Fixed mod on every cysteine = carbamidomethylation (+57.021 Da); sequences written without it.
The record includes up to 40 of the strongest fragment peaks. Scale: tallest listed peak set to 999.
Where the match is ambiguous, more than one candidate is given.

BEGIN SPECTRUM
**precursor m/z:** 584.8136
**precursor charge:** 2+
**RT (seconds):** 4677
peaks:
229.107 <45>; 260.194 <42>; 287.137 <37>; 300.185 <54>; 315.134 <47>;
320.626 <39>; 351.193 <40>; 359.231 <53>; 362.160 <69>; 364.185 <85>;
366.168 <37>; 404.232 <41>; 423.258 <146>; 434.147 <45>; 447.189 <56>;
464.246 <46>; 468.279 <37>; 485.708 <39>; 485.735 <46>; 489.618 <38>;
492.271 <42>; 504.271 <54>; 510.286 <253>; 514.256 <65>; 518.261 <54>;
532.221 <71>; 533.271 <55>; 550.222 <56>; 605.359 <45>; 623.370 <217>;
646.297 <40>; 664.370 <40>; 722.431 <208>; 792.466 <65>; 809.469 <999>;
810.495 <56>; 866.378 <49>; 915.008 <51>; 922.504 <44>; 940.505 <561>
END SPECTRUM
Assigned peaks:
260.194,y2
423.258,y3
510.286,y4
623.370,y5
722.431,y6
809.469,y7
940.505,y8
447.189,b4
492.271,y4-H2O
605.359,y5-H2O
922.504,y8-H2O
364.185,internal-LSY
Suggested sequence: DIMSVLSYLK
ID confidence: 99%
Elemental formula: C53H89N11O16S | Precursor mass error: -7.1 ppm | Matched intensity: 66% | Residues whose order the peaks leave open: D1-I2, L9-K10

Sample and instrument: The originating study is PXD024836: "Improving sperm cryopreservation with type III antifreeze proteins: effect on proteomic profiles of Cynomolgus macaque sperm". Recorded for this sample: organism: Macaca fascicularis; material: sperm. Peptides were produced with trypsin as the protease. The experiment used timsTOF Pro as its mass spectrometer.